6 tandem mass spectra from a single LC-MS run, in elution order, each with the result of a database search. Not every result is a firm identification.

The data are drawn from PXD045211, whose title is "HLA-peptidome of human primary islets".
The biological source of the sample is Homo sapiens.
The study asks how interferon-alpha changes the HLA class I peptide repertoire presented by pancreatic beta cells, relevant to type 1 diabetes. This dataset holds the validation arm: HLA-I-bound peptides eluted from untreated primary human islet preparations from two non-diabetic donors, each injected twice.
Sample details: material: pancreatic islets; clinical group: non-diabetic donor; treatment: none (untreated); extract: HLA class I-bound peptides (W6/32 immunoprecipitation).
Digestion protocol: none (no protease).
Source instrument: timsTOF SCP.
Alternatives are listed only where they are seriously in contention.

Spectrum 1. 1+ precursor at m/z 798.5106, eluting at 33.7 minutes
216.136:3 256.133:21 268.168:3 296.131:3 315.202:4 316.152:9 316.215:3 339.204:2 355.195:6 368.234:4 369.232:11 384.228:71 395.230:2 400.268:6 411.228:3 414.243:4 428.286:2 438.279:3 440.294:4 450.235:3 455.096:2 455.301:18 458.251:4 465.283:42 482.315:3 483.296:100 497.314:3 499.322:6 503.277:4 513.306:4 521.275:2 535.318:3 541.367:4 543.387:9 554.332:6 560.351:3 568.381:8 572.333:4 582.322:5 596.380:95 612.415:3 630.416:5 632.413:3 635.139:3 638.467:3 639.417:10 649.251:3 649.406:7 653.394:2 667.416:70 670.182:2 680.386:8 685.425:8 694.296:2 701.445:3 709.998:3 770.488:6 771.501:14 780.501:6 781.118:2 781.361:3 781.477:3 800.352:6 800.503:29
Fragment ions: y3+ +IAL = 316.215 | y5+ +KV = 543.387 | y6+ +S = 630.416 | y7+ +A = 701.445 | b3+ +PAS = 256.133 | b4+ +K = 384.228 | b5+ +V = 483.296 | b6+ +I = 596.380 | b7+ +A = 667.416 | y6-H2O+ = 612.415 | b5-H2O+ = 465.283 | b7-H2O+ = 649.406 | a5+ = 455.301 | a6+ = 568.381 | a7+ = 639.417 | p-H2O+ = 780.501 | p-NH3+ = 781.477 | internal SK = 216.136 | internal SKV = 315.202 | internal SKVI = 428.286
ID: PASKVIAL, probability 95%
Molecular formula: C37H67N9O10
Calculated mass: 797.5011 Da
Error: +2.8 ppm
Observed mass: 797.503 Da

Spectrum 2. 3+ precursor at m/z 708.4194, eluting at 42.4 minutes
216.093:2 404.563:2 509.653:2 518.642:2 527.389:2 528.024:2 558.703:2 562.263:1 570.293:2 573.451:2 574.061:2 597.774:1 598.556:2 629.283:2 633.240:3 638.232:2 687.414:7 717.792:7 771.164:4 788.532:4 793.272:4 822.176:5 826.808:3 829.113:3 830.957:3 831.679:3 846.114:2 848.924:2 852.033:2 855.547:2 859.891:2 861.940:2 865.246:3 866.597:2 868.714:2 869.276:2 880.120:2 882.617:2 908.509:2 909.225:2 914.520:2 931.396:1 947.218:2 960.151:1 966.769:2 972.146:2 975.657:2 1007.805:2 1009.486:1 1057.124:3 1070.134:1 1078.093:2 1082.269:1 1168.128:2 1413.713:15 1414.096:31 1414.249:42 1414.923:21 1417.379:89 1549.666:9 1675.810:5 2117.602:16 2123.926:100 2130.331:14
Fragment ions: -
ID: unknown
Observed mass: 2122.236 Da

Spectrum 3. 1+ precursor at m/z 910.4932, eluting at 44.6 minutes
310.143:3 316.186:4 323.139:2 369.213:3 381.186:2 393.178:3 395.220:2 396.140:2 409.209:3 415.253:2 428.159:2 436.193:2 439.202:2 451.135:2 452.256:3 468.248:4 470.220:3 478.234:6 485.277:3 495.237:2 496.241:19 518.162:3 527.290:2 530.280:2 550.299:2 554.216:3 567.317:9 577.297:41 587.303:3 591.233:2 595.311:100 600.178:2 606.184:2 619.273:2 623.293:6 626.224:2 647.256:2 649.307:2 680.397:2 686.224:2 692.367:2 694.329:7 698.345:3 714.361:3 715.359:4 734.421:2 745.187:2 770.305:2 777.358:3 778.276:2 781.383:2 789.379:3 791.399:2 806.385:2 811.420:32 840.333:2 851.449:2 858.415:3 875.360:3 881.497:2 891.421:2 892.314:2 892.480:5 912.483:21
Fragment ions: y3+ +PSL = 316.186 | y4+ +V = 415.253 | y7+ +PDS = 714.361 | y8+ +P = 811.420 | b4+ = 409.209 | b5+ +S = 496.241 | b6+ +V = 595.311 | b7+ +P = 692.367 | b5-H2O+ = 478.234 | b6-H2O+ = 577.297 | a5+ = 468.248 | a6+ = 567.317 | p-H2O+ = 892.480 | internal PPD = 310.143
ID: VPPDSVPSL, probability 95%
Molecular formula: C41H67N9O14
Calculated mass: 909.4807 Da
Error: +5.7 ppm
Observed mass: 909.486 Da

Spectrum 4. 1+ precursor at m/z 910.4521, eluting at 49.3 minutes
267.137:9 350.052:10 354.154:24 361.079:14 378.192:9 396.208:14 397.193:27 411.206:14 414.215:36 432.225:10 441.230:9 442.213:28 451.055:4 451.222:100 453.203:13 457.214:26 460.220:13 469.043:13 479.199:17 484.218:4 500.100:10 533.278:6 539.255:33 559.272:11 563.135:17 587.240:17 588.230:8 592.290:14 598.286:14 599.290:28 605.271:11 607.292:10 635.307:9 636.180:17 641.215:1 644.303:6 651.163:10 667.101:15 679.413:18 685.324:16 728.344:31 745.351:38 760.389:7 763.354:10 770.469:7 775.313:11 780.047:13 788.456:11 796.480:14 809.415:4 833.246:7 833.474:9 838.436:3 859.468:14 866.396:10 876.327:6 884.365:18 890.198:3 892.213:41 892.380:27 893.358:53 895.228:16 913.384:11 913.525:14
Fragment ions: y2+ +TF = 267.137 | y4+ +PS = 451.222 | y5+ +F = 598.286 | y6+ +S = 685.324 | b5+ = 460.220 | b7+ +PS = 644.303 | b8+ +T = 745.351 | b5-H2O+ = 442.213 | b6-H2O+ = 539.255 | a5+ = 432.225
ID: GPASFPSTF, probability 90%
Molecular formula: C43H59N9O13
Calculated mass: 909.4232 Da
Error: +23.7 ppm
Observed mass: 909.445 Da

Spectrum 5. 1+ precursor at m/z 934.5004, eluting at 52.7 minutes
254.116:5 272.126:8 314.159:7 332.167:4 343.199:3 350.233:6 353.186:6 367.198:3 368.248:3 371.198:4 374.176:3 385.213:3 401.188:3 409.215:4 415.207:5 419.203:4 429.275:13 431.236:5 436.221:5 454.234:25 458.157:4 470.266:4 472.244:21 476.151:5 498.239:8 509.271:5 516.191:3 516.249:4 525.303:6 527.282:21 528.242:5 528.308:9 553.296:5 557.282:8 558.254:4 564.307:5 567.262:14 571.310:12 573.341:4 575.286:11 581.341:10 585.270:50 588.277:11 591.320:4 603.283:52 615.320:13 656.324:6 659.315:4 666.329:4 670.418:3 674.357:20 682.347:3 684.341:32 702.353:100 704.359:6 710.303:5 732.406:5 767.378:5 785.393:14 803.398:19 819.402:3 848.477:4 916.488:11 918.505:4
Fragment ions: y5+ = 564.307 | b3+ +SPS = 272.126 | b4+ +V = 371.198 | b5+ +T = 472.244 | b6+ +M = 603.283 | b7+ +V = 702.353 | b8+ +T = 803.398 | y7-H2O+ = 732.406 | b4-H2O+ = 353.186 | b5-H2O+ = 454.234 | b6-H2O+ = 585.270 | b7-H2O+ = 684.341 | b8-H2O+ = 785.393 | a4+ = 343.199 | a6+ = 575.286 | a7+ = 674.357 | p-H2O+ = 916.488 | internal VTM-H2O = 314.159 | internal VTM = 332.167 | internal PSVT = 385.213 | internal SVTM = 419.203 | internal VTMV = 431.236 | internal PSVTM = 516.249 | internal PSVTMV = 615.320
ID: SPSVTMVTL, probability 98%
Molecular formula: C40H71N9O14S
Calculated mass: 933.4841 Da
Error: +9.6 ppm
Observed mass: 933.493 Da

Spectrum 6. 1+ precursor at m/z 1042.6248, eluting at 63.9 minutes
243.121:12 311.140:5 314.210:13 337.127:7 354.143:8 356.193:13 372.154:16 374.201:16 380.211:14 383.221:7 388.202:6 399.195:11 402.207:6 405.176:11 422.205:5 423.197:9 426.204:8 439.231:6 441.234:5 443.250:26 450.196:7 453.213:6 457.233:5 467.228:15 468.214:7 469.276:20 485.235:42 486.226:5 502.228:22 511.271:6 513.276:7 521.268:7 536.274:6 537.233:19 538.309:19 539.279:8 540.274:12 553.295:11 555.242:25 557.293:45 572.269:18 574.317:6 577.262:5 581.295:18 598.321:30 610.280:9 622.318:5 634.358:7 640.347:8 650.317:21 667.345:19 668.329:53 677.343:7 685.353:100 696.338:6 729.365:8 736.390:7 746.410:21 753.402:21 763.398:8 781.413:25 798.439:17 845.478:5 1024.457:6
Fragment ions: b3+ +SLI = 314.210 | b4+ +E = 443.250 | b5+ +N = 557.293 | b6+ +Q = 685.353 | b7+ +I = 798.439 | b5-H2O+ = 539.279 | b5-NH3+ = 540.274 | b6-H2O+ = 667.345 | b6-NH3+ = 668.329 | b7-NH3+ = 781.413 | internal ENQ-H2O = 354.143 | internal NQI = 356.193 | internal ENQ = 372.154 | internal NQIL = 469.276 | internal IENQ = 485.235
ID: SLIENQILL, probability 95%
Molecular formula: C47H83N11O15
Calculated mass: 1041.6070 Da
Error: +10.1 ppm
Observed mass: 1041.618 Da